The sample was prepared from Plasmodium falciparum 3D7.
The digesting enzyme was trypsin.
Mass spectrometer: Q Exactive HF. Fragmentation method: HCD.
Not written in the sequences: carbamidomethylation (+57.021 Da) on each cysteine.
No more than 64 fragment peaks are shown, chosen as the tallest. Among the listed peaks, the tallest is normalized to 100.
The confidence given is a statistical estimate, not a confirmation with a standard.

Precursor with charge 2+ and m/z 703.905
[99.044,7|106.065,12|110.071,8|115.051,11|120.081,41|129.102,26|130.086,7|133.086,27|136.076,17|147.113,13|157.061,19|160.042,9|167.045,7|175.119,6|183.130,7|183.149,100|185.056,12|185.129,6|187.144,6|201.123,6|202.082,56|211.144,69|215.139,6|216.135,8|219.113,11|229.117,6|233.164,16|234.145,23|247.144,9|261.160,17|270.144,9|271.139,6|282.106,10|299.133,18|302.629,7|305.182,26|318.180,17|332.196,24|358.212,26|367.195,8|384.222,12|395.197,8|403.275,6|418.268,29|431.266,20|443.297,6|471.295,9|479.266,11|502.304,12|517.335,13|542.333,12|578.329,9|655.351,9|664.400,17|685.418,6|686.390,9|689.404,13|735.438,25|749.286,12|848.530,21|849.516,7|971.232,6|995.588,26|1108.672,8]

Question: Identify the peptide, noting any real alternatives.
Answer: SNPLFLAFVLASK
ID confidence: 99%

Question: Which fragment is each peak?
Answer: b2 at 202.082; imm(F) at 120.081; y4 at 418.268; internal PLF at 358.212; y9 at 995.588; y3 at 305.182; y1-H2O at 129.102; y7 at 735.438; internal FLA at 332.196; y2 at 234.145; y8 at 848.530; internal LAFV at 431.266; b3 at 299.133; y6 at 664.400; internal AFV at 318.180; y1 at 147.113; y5 at 517.335; internal PLFLAF at 689.404; b2-NH3 at 185.056; internal PLFLA at 542.333; internal FLAF at 479.266; b3-NH3 at 282.106; b6-NH3 at 655.351; internal PLFL at 471.295; b4-NH3 at 395.197; y2-H2O at 216.135; y10 at 1108.672; y1-NH3 at 130.086; a3 at 271.139

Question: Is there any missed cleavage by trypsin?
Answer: Missed cleavages: none.

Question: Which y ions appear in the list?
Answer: y1, y2, y3, y4, y5, y6, y7, y8, y9 and y10.